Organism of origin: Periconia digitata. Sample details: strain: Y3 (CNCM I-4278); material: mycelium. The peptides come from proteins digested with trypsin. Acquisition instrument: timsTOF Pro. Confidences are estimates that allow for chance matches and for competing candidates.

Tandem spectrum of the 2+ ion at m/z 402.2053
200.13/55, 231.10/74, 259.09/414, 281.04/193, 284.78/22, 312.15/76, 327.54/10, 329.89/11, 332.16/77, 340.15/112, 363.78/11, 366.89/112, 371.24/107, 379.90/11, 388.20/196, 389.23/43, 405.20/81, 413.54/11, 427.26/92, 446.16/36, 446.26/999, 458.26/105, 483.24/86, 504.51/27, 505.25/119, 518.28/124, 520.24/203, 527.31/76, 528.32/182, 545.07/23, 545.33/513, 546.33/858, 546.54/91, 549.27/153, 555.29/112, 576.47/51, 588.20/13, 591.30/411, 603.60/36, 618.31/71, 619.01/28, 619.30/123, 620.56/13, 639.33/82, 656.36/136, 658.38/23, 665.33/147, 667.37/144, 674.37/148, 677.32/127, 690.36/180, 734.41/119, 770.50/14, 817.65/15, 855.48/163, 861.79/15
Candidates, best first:
  EEVGELK 95%
Mods: none
Elemental formula: C34H58N8O14
Error: -13.9 ppm
Matched intensity: 34%
Bonds covered: 4 of 6
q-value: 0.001
Protein: Polycystin cation channel PKD1/PKD2 domain-containing protein (PDIGIT_LOCUS4384, A0A9W4XNA8)
Location: 601-607
Taxon: Periconia digitata
Residues the ladder does not order: E5-K7
Labelled peaks: a2 231.10, b2 259.09, b3-H2O 340.15, y3 389.23, y4 446.26, y5-H2O 527.31, y5 545.33, y6-H2O 656.36, y6 674.37